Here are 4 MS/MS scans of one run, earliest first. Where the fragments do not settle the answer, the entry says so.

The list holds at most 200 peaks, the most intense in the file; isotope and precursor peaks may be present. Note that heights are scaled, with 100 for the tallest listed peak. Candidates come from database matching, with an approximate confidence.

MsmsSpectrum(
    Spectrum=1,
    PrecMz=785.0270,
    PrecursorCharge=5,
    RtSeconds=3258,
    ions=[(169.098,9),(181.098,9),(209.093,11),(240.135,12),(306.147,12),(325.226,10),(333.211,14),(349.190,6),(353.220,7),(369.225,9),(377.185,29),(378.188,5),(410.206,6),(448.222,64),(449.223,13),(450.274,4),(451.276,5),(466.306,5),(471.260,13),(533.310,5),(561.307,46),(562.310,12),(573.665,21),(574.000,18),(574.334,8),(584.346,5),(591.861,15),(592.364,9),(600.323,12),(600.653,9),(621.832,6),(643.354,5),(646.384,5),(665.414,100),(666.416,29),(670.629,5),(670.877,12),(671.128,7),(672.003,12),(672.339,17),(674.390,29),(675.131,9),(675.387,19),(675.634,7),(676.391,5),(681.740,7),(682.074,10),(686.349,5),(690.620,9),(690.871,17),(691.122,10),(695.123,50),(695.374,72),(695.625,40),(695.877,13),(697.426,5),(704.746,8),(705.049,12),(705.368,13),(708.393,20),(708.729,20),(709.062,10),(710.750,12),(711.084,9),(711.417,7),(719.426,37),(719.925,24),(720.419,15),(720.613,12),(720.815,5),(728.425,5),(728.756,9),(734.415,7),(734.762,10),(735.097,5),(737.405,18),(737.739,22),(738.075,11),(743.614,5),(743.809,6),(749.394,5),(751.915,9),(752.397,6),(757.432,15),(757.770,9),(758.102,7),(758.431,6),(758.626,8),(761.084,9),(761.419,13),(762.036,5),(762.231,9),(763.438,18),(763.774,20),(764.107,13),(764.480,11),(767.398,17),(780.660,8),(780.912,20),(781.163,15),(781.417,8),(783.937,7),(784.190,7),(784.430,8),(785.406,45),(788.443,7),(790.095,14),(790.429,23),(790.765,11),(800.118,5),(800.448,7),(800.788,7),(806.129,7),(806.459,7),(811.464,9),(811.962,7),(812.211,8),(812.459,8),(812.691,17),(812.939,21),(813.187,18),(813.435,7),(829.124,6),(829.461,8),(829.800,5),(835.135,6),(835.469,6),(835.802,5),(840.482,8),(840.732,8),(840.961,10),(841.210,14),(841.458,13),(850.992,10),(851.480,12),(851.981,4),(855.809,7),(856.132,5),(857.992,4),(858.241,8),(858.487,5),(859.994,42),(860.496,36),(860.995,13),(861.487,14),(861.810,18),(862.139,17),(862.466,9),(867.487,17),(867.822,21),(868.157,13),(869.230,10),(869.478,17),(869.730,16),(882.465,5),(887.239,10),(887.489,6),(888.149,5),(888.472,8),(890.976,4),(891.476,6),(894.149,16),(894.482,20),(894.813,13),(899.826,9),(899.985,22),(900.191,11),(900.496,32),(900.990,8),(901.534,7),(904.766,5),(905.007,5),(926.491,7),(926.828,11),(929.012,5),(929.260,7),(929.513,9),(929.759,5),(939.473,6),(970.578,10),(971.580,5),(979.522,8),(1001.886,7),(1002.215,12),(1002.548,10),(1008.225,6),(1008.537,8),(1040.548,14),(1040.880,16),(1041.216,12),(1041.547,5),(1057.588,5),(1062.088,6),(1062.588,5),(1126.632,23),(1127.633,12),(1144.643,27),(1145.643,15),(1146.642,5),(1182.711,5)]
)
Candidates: {"(pyro)-QPPAALIKPASSPPSQSAS(ph)PVKPPSPGTPALHVPAKPPR": 0.55, "(pyro)-QPPAALIKPASS(ph)PPSQSASPVKPPSPGTPALHVPAKPPR": 0.10, "(pyro)-QPPAALIKPASSPPSQS(ph)ASPVKPPSPGTPALHVPAKPPR": 0.10, "(pyro)-QPPAALIKPASSPPS(ph)QSASPVKPPSPGTPALHVPAKPPR": 0.10}
The fragments leave the site open.
From protein: Caskin-1 (Caskin1, Q6P9K8) | Taxon: Mus musculus
Fragment matches, assuming the first: 369.23 y3 | 665.41 y6 | 333.21 y6^2 | 764.48 y7 | 451.28 y8^2 | 1182.71 y11 | 591.86 y11^2 | 719.43 y14^2 | 811.46 y16^2 | 859.99 y17^2 | 573.67 y17^3 | 681.74 y20^3 | 737.41 y21^3 | 761.08 y22^3 | 790.10 y23^3 | 894.15 y26^3 | 926.49 y27^3 | 1040.55 y31^3 | 209.09 b2 | 306.15 b3 | 377.19 b4 | 448.22 b5 | 561.31 b6 | 674.39 b7 | 450.27 b9^2 | 970.58 b10 | 1144.64 b12 | 767.40 b23^3 | 850.99 y17-H2O^2 | 851.48 y17-NH3^2 | 1126.63 b12-H2O | 890.98 b19-H3PO4^2 | 181.10 a2 | 349.19 a4 | 533.31 a6 | 169.10 internal PA | 240.14 internal PAA | 325.23 internal PVK | 353.22 internal PAAL | 410.21 internal PPSQ | 466.31 internal PAALI | 378.19 b4+i | 449.22 b5+i | 562.31 b6+i | 574.00 y17^3+i | 574.33 y17^3+2i | 592.36 y11^2+i | 666.42 y6+i | 682.07 y20^3+i | 719.93 y14^2+i | 737.74 y21^3+i | 738.08 y21^3+2i | 761.42 y22^3+i | 790.43 y23^3+i | 790.77 y23^3+2i | 811.96 y16^2+i | 812.46 y16^2+2i | 851.98 y17-NH3^2+i | 860.50 y17^2+i | 861.00 y17^2+2i | 891.48 b19-H3PO4^2+i | 894.48 y26^3+i | 894.81 y26^3+2i | 926.83 y27^3+i | 971.58 b10+i | 1040.88 y31^3+i | 1041.22 y31^3+2i | 1041.55 y31^3+3i | 1127.63 b12-H2O+i | 1145.64 b12+i | 1146.64 b12+2i

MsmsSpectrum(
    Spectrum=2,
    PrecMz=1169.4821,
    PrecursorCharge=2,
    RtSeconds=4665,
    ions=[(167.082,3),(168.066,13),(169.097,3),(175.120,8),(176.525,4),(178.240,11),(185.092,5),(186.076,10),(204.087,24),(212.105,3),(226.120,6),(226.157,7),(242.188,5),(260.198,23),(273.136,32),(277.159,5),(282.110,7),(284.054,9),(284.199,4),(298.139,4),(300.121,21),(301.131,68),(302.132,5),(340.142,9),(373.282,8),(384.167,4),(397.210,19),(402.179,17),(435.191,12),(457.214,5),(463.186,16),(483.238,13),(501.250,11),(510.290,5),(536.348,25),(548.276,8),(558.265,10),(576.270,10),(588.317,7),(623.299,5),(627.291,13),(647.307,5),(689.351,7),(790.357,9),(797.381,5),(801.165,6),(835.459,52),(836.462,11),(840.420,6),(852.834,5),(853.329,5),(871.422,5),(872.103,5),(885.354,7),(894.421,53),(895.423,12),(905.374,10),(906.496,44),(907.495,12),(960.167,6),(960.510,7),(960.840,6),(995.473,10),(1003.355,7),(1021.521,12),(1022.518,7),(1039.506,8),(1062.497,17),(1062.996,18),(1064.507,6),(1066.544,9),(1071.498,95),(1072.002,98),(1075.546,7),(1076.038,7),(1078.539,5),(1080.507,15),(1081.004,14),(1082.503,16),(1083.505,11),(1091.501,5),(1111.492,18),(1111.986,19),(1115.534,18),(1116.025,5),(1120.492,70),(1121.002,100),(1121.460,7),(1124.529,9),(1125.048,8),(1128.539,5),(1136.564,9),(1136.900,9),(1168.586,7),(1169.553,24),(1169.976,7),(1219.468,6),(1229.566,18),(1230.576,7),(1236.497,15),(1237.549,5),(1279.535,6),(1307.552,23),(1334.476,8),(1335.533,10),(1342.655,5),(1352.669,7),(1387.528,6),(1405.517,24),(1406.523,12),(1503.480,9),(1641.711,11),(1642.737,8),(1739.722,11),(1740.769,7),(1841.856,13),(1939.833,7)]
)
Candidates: {"HYTVGS(ph)YDS(ph)FDAPSDYIIK": 0.99}
Precursor error: +9.3 ppm | Cleavages seen: 11 of 18 | From protein: SH3 and multiple ankyrin repeat domains protein 1 (Shank1, D3YZU5) | Taxon: Mus musculus | Order not shown by the fragments: H1-Y2, S6-D8, S9-F10, P13-D15, I18-K19
Fragment matches: 260.20 y2 | 373.28 y3 | 536.35 y4 | 835.46 y7 | 906.50 y8 | 1021.52 y9 | 301.13 b2 | 402.18 b3 | 501.25 b4 | 558.27 b5 | 1003.36 b8 | 1503.48 b12 | 242.19 y2-H2O | 1739.72 y15-H3PO4 | 1939.83 y17-H3PO4 | 384.17 b3-H2O | 483.24 b4-H2O | 627.29 b6-H3PO4 | 790.36 b7-H3PO4 | 905.37 b8-H3PO4 | 1334.48 b11-H3PO4 | 1405.52 b12-H3PO4 | 273.14 a2 | 1120.49 precursor-H3PO4^2 | 282.11 internal PSD-H2O | 300.12 internal PSD | 463.19 internal PSDY | 576.27 internal PSDYI | 689.35 internal PSDYII | 302.13 b2+i | 836.46 y7+i | 907.50 y8+i | 1022.52 y9+i | 1121.00 precursor-H3PO4^2+i | 1406.52 b12-H3PO4+i

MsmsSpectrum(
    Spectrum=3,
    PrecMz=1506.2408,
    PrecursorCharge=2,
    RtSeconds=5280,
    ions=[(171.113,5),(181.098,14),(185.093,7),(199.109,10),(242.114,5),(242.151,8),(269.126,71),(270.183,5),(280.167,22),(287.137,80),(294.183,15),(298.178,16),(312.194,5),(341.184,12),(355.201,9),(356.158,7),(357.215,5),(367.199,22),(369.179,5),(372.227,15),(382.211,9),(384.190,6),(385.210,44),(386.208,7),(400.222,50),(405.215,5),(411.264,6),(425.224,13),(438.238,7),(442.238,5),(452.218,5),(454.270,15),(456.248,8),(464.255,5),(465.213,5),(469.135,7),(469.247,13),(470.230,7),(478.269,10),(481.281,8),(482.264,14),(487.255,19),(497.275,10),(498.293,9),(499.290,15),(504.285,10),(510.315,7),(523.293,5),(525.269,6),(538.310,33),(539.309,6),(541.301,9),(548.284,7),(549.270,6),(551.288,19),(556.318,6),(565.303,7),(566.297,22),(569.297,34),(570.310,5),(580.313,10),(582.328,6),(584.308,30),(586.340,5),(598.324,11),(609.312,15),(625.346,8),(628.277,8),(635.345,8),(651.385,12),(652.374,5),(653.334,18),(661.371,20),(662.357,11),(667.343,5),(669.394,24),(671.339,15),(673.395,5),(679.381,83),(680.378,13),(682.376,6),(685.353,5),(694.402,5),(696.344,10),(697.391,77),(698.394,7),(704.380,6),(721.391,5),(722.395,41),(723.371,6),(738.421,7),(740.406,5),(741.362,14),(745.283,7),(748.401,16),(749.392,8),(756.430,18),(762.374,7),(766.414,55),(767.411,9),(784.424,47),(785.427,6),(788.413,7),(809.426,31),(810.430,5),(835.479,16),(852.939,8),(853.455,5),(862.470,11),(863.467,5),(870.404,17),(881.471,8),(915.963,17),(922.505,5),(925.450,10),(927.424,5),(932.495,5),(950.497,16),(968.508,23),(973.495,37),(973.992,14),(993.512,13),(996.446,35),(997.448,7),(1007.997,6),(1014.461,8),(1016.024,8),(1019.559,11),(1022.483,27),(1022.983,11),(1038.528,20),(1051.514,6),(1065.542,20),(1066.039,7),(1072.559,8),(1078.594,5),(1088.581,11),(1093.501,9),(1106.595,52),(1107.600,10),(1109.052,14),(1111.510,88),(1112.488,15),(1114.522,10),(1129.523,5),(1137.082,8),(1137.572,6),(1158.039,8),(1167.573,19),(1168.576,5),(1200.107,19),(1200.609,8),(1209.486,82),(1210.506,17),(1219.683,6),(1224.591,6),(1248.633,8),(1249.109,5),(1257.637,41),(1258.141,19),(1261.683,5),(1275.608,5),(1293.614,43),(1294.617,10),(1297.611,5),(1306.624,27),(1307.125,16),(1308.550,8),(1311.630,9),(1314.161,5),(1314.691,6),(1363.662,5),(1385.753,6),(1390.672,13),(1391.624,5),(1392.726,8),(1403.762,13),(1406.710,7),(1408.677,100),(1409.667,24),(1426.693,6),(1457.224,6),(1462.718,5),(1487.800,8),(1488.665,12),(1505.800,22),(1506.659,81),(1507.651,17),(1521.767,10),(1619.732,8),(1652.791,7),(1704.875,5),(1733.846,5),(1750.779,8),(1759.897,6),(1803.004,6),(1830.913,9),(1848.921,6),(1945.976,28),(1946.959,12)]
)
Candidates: {"GTQLPTVSPSPPVMIPTVPHT(ph)EYIEGSP": 0.80, "GTQLPTVSPSPPVMIPTVPHTEYIEGS(ph)P": 0.20}
The fragments leave the site open.
From protein: Microtubule-associated protein 6 (Map6, Q7TSJ2) | Taxon: Mus musculus
Fragment matches, assuming the first: 1209.49 y10 | 1308.55 y11 | 1619.73 y14 | 1750.78 y15 | 1022.48 y18^2 | 1114.52 y20^2 | 1158.04 y21^2 | 1306.62 y24^2 | 287.14 b3 | 400.22 b4 | 497.28 b5 | 598.32 b6 | 697.39 b7 | 784.42 b8 | 881.47 b9 | 968.51 b10 | 1261.68 b13 | 1392.73 b14 | 185.09 y2-H2O | 242.11 y3-H2O | 1014.46 y9-H3PO4 | 1111.51 y10-H3PO4 | 1311.63 y12-H3PO4 | 1408.68 y13-H3PO4 | 1521.77 y14-H3PO4 | 1652.79 y15-H3PO4 | 1848.92 y17-H3PO4 | 1945.98 y18-H3PO4 | 973.50 y18-H3PO4^2 | 1109.05 y21-H3PO4^2 | 1249.11 y23-H2O^2 | 1257.64 y24-H3PO4^2 | 1297.61 y24-H2O^2 | 269.13 b3-H2O | 382.21 b4-H2O | 580.31 b6-H2O | 679.38 b7-H2O | 766.41 b8-H2O | 950.50 b10-H2O | 1487.80 b15-H2O | 372.23 a4 | 669.39 a7 | 756.43 a8 | 171.11 internal PT-CO | 181.10 internal PT-H2O | 199.11 internal PT | 242.15 internal QL | 280.17 internal PTV-H2O | 294.18 internal PPV | 298.18 internal PTV | 312.19 internal LPT | 369.18 internal SPSP | 385.21 internal PTVS | 411.26 internal LPTV | 425.22 internal PPVM | 478.27 internal PSPPV | 482.26 internal PTVSP | 538.31 internal PPVMI | 569.30 internal PTVSPS | 609.31 internal PSPPVM | 539.31 internal PPVMI+i | 680.38 b7-H2O+i | 698.39 b7+i | 767.41 b8-H2O+i | 785.43 b8+i | 973.99 y18-H3PO4^2+i | 1022.98 y18^2+i | 1258.14 y24-H3PO4^2+i | 1307.13 y24^2+i

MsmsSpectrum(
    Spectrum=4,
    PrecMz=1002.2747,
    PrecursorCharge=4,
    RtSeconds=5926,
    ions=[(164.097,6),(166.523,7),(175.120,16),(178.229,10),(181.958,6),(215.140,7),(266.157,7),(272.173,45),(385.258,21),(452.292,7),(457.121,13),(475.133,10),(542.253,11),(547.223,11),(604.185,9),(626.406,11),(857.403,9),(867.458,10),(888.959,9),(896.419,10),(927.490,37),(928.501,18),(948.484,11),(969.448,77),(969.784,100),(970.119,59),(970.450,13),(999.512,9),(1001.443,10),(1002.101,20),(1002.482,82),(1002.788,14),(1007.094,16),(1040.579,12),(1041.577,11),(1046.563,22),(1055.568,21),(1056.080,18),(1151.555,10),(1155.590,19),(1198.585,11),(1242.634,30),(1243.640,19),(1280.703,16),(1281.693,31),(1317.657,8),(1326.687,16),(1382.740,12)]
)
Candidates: {"S(ph)APVLIHTSKPFLPDIVLTPLSDELSDIDDAQILPR": 0.35, "SAPVLIHTS(ph)KPFLPDIVLTPLSDELSDIDDAQILPR": 0.35, "SAPVLIHT(ph)SKPFLPDIVLTPLSDELSDIDDAQILPR": 0.15}
The fragments leave the site open.
From protein: Garnl1 protein (Ralgapa1, B7ZNA3) | Taxon: Mus musculus
Fragment matches, assuming the first: 175.12 y1 | 272.17 y2 | 385.26 y3 | 626.41 y5 | 927.49 y8 | 1040.58 y9 | 1155.59 y10 | 1242.63 y11 | 999.51 y18^2 | 1055.57 b19^2 | 1382.74 b25^2 | 1046.56 b19-H2O^2 | 215.14 internal LT | 452.29 internal QILP | 928.50 y8+i | 1041.58 y9+i | 1243.64 y11+i

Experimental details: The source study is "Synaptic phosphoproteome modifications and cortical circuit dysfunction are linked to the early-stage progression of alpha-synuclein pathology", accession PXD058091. The biological source of the sample is Mus musculus. Experimental condition: strain: C57; material: sensorimotor cortex homogenate; treatment: alpha-synuclein preformed fibrils; time: 3 months post-injection; extract: phosphopeptide enrichment (PolyMAC). Digestion protease: trypsin. Instrument: Orbitrap Fusion Lumos, HCD.